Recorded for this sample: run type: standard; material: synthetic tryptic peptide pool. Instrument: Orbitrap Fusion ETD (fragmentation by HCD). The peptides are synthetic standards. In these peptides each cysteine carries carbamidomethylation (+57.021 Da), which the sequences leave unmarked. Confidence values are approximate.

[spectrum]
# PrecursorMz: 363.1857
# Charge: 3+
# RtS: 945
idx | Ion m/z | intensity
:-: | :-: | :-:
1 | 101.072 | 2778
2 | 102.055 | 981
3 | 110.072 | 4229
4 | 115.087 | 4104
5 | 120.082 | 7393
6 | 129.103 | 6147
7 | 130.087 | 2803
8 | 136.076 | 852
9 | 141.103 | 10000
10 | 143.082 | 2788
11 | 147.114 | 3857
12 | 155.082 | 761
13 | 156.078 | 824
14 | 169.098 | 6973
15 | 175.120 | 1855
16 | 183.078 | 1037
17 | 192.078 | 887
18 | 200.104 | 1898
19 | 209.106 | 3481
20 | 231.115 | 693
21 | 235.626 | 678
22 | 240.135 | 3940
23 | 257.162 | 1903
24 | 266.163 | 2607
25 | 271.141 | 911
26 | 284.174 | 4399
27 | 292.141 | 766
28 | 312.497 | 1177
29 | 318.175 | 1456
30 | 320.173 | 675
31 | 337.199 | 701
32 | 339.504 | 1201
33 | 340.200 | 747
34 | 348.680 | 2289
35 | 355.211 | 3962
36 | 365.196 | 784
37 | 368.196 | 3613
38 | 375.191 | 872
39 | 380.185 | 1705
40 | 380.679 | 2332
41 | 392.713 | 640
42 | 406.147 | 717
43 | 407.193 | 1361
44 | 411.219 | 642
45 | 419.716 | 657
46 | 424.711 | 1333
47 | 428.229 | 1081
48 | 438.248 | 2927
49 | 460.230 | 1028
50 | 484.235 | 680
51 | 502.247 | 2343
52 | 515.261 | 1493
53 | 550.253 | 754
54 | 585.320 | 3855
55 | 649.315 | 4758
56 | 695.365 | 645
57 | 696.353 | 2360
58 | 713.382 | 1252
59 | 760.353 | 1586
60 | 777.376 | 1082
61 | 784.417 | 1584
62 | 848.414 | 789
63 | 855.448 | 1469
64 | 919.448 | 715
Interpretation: APAAQFM[+15.9949]AHK
Assignment confidence: 0.99
PTMs: oxidation on M7 | Molecular formula: C48H74N14O13S | Precursor mass error: +6.6 ppm | Share of listed intensity explained: 79% | Backbone bonds with an ion: 9 of 9 | Order not fixed by the main ion series: none
Interpreted peaks: 101.07 (immonium Q), 110.07 (immonium H), 115.09 (internal-AA-CO), 120.08 (immonium F), 129.10 (y1-H2O), 130.09 (y1-NH3), 141.10 (a2), 143.08 (internal-AA), 147.11 (y1), 169.10 (b2), 200.10 (internal-AQ), 209.11 (internal-AH), 240.14 (b3), 266.16 (y2-H2O), 271.14 (internal-AAQ), 284.17 (y2), 337.20 (y3-H2O), 339.50 (y9^3), 355.21 (y3), 368.20 (internal-PAAQ), 380.68 (y6-NH3^2), 392.71 (y7-CH4SO^2), 424.71 (y7^2), 428.23 (y8-CH4SO^2), 438.25 (y4-CH4SO), 460.23 (y8^2), 484.24 (y4-H2O), 502.25 (y4), 515.26 (internal-PAAQF), 585.32 (y5-CH4SO), 649.32 (y5), 713.38 (y6-CH4SO), 760.35 (y6-NH3), 777.38 (y6), 784.42 (y7-CH4SO), 848.41 (y7), 855.45 (y8-CH4SO), 919.45 (y8)